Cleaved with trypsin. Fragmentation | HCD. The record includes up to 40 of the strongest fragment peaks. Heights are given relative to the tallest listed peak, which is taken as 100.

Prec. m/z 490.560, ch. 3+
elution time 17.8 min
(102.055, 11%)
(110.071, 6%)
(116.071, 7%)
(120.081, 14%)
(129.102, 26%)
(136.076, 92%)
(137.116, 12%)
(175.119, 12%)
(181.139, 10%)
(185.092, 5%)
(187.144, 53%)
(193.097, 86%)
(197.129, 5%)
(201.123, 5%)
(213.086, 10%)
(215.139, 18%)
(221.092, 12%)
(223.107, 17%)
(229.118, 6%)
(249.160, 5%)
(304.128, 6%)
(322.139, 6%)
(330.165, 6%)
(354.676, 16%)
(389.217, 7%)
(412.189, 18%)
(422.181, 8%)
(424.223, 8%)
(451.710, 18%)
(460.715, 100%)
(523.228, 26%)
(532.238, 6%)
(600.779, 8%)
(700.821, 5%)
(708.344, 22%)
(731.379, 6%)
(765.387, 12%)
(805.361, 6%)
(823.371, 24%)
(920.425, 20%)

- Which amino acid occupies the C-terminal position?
  The residue is arginine (R).

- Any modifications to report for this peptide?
  Yes, report deamidation on N7 and carbamidomethylation on C11.

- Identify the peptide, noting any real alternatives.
  GYTLDPN(deam)GKTC(cam)SR - 0.99

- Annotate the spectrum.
  imm. Y 136.076, y1 175.119, int(DP-CO) 185.092, int(TL-CO) 187.144, a2 193.097, int(TL-H2O) 197.129, int(LD-CO) 201.123, int(DP) 213.086, int(TL) 215.139, b2 221.092, int(LD) 229.118, b3-H2O 304.128, b3 322.139, int(TLD) 330.165, y6^2 354.676, y7^2 412.189, y3 422.181, y8-H2O^2 451.710, y8^2 460.715, y4 523.228, b5-H2O 532.238, y6 708.344, y7-H2O 805.361, y7 823.371, y8 920.425

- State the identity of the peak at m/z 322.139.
  m/z 322.139 is identified as b3, representing the first 3 residues (GYT), charge 1+.

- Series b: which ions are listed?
  b2 and b3.

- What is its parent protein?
  Matrilin-2 (MATN2, O00339), residues 431 to 443.

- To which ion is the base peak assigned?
  m/z 460.715, ion y8^2, the last 8 residues (PNGKTCSR), charge 2+.